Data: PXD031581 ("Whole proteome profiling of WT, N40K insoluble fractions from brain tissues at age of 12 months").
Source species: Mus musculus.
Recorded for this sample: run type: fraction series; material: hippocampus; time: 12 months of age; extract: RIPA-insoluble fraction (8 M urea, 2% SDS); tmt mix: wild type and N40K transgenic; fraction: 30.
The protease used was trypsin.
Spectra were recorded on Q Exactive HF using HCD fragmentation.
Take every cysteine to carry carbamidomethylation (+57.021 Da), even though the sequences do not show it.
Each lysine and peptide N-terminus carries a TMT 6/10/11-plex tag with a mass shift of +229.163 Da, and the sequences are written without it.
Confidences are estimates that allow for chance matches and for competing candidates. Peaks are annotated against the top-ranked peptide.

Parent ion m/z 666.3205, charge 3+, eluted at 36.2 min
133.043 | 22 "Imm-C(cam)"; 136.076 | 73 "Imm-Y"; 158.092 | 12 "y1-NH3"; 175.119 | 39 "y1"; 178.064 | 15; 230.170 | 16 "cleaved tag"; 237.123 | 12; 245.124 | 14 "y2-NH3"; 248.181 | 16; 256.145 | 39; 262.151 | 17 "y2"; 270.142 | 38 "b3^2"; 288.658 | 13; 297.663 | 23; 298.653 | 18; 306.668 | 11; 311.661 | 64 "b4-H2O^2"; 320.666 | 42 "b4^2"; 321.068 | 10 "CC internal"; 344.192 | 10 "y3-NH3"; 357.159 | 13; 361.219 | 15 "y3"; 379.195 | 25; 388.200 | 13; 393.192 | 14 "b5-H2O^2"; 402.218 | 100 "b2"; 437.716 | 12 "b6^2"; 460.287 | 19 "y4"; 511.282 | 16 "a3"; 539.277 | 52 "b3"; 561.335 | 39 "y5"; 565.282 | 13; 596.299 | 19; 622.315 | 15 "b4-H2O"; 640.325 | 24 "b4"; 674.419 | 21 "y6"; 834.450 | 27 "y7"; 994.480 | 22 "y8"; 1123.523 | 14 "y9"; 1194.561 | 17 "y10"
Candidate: GDHTYAECCLTVVSR (confidence 0.99)
PTMs: only the fixed ones
Formula: C80[13C]4H134N23[15N]O28S2
Monoisotopic mass: 1995.9345 Da
Backbone bonds with an ion: 13 of 14
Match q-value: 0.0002
From protein: Membrane-associated phosphatidylinositol transfer protein 1 (Pitpnm1, O35954)
Location: 1003-1017